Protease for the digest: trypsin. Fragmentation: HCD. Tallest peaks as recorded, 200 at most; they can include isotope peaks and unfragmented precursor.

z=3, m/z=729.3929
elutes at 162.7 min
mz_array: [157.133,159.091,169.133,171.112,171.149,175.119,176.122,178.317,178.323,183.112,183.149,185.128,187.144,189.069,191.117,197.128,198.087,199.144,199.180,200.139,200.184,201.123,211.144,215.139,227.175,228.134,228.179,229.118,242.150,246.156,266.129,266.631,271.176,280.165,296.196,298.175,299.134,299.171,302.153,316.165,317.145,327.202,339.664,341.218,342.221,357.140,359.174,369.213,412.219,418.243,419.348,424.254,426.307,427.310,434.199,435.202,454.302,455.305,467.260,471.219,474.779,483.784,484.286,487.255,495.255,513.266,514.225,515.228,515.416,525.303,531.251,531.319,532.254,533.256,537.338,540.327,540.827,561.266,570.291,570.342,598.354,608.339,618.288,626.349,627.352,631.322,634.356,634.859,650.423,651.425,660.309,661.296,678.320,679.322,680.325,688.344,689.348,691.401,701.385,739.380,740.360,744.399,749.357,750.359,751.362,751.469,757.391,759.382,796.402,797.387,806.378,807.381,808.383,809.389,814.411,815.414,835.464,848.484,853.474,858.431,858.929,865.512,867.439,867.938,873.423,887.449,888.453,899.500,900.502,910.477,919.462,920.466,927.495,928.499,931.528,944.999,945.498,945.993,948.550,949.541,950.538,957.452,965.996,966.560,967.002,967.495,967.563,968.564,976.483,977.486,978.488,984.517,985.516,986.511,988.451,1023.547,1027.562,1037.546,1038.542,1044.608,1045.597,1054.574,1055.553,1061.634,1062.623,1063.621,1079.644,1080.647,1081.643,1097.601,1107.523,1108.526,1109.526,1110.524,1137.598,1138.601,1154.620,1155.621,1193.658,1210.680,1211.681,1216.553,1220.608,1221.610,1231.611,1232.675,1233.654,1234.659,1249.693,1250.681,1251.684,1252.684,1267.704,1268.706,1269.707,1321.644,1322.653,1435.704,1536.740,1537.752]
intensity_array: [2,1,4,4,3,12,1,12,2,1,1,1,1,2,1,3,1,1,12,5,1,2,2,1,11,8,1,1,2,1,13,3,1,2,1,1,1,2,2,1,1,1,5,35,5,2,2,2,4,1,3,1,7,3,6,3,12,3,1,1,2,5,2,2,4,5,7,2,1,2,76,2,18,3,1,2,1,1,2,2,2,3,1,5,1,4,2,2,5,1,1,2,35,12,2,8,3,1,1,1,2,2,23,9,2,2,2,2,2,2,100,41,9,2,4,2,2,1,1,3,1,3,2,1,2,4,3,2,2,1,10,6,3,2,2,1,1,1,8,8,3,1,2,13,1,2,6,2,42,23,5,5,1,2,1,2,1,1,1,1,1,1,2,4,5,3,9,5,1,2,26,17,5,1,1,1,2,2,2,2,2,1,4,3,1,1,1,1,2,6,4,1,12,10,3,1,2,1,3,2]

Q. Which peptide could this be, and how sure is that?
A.
1. LLNLPVTNTLMGLGAFPGSDR | 99%

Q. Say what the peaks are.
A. 175.119 = y1 | 434.199 = y4 | 531.251 = y5 | 266.129 = y5++ | 678.320 = y6 | 339.664 = y6++ | 749.357 = y7 | 806.378 = y8 | 919.462 = y9 | 976.483 = y10 | 1107.523 = y11 | 1220.608 = y12 | 1321.644 = y13 | 1435.704 = y14 | 1536.740 = y15 | 227.175 = b2 | 341.218 = b3 | 454.302 = b4 | 650.423 = b6 | 751.469 = b7 | 865.512 = b8 | 966.560 = b9 | 1079.644 = b10 | 1210.680 = b11 | 1267.704 = b12 | 514.225 = y5-NH3 | 660.309 = y6-H2O | 661.296 = y6-NH3 | 858.431 = y17-NH3++ | 848.484 = b8-NH3 | 948.550 = b9-H2O | 949.541 = b9-NH3 | 1061.634 = b10-H2O | 1062.623 = b10-NH3 | 1193.658 = b11-NH3 | 1249.693 = b12-H2O | 1250.681 = b12-NH3 | 199.180 = a2 | 426.307 = a4 | 169.133 = PV-CO internal | 171.112 = GL internal | 183.112 = VT-H2O internal | 183.149 = LP-CO internal | 187.144 = TL-CO internal | 189.069 = MG internal | 197.128 = PV internal | 200.139 = LN-CO internal | 201.123 = VT internal | 211.144 = LP internal | 215.139 = TL internal | 228.134 = LN internal | 242.150 = LGA internal | 280.165 = PVT-H2O internal | 298.175 = PVT internal | 299.134 = TNT-H2O internal | 299.171 = GLGA internal | 302.153 = LMG internal | 316.165 = AFP internal | 317.145 = TNT internal | 357.140 = PGSD internal | 359.174 = MGLG internal | 412.219 = PVTN internal | 424.254 = NLPV internal | 513.266 = PVTNT internal | 626.349 = PVTNTL internal | 176.122 = y1 13C | 200.184 = a2 13C | 228.179 = b2 13C | 266.631 = y5++ 13C | 342.221 = b3 13C | 427.310 = a4 13C | 455.305 = b4 13C | 515.228 = y5-NH3 13C | 532.254 = y5 13C | 533.256 = y5 13C2 | 627.352 = PVTNTL internal 13C | 651.425 = b6 13C | 679.322 = y6 13C | 680.325 = y6 13C2 | 750.359 = y7 13C | 751.362 = y7 13C2 | 807.381 = y8 13C | 808.383 = y8 13C2 | 809.389 = y8 13C3 | 858.929 = y17-NH3++ 13C | 920.466 = y9 13C | 950.538 = b9-NH3 13C | 967.563 = b9 13C | 968.564 = b9 13C2 | 977.486 = y10 13C | 978.488 = y10 13C2 | 1063.621 = b10-NH3 13C | 1080.647 = b10 13C | 1081.643 = b10 13C2 | 1108.526 = y11 13C | 1109.526 = y11 13C2 | 1110.524 = y11 13C3 | 1211.681 = b11 13C | 1221.610 = y12 13C | 1251.684 = b12-NH3 13C | 1252.684 = b12-NH3 13C2 | 1268.706 = b12 13C | 1269.707 = b12 13C2 | 1322.653 = y13 13C | 1537.752 = y15 13C
Probable co-eluting peptide: VVPLFETLADLDNAGPVMER/3 at m/z 729.38, with 199.144 = b2 | 296.196 = b3 | 435.202 = y3 | 631.322 = y5 | 688.344 = y6 | 759.382 = y7 | 873.423 = y8 | 988.451 = y9 | 1216.553 = y11